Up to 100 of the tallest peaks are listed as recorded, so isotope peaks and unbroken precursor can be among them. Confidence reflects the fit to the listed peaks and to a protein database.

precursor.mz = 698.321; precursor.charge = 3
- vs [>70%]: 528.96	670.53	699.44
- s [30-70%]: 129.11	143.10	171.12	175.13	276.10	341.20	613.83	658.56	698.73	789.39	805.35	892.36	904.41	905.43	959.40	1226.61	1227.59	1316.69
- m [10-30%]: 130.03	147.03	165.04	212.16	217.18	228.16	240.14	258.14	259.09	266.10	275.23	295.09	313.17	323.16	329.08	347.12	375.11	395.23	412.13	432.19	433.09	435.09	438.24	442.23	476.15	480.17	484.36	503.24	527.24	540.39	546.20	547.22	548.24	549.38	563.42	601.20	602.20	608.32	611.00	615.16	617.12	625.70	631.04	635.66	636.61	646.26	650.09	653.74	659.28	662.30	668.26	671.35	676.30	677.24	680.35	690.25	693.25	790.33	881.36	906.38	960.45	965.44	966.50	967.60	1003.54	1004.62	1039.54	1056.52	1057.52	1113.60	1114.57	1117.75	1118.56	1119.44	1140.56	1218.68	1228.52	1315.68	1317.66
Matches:
- M[Oxidation]QAESQSPTNVDLEDKER | 99%
Matched intensity: 18%; Bond coverage: 12 of 17; Source protein: 182 kDa tankyrase-1-binding protein (Tnks1bp1, P58871); Protein positions: 1057-1074; Organism: Mus musculus; Residues whose order the peaks leave open: M1-Q2, S5-S7, T9-N10, K16-E17
Fragment annotation: 175.13 y1; 258.14 b2-18; 259.09 b2-17; 276.10 b2; 329.08 b3-18; 347.12 b3; 432.19 y3; 476.15 b4; 546.20 b5-17 or b10^2; 547.22 y4; 658.56 y11^2; 659.28 y5-17; 676.30 y5; 789.39 y6; 790.33 y6 M+1; 904.41 y7; 1003.54 y8; 1218.68 y10; 1315.68 y11

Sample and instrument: The sample under study is from Mus musculus. Experimental condition: material: endothelial cells. Acquired on Orbitrap Fusion Lumos. Low-resolution MS/MS; allow 0.5 m/z on fragment masses.